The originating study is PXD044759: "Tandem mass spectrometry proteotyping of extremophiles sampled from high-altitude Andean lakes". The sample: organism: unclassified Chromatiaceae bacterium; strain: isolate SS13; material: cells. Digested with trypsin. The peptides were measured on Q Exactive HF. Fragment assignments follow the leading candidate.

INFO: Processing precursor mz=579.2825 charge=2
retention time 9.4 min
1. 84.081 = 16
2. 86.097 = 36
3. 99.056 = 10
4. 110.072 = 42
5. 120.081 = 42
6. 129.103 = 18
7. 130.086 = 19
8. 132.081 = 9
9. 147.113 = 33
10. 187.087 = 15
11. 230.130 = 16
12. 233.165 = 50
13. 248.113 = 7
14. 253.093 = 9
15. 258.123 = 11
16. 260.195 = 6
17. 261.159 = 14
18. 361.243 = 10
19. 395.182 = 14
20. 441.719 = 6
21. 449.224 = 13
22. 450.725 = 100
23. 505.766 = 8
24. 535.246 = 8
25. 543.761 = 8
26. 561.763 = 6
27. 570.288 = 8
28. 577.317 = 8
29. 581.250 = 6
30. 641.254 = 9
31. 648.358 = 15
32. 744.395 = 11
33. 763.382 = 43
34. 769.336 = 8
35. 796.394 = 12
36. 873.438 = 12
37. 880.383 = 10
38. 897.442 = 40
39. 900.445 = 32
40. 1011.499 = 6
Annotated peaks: {"147.113": "y1", "260.195": "y2", "361.243": "y3", "577.317": "y5", "648.358": "y6", "763.382": "y7", "900.445": "y8", "450.725": "y8++", "543.761": "y9++", "258.123": "b2", "395.182": "b3", "581.250": "b5", "129.103": "y1-H2O", "130.086": "y1-NH3", "441.719": "y8-H2O++", "535.246": "y9-NH3++", "230.130": "a2", "570.288": "precursor-H2O++", "253.093": "internal-HD", "84.081": "K-NH3 immonium", "86.097": "L/I immonium", "110.072": "H immonium"}
Peptide: AWHDASETIK [99%]
Modifications: none
Chemical formula: C51H76N14O17
Calculated monoisotopic mass: 1156.5513 Da
Precursor error: -0.7 ppm
Explained intensity: 62%
Neutral mass: 1156.550 Da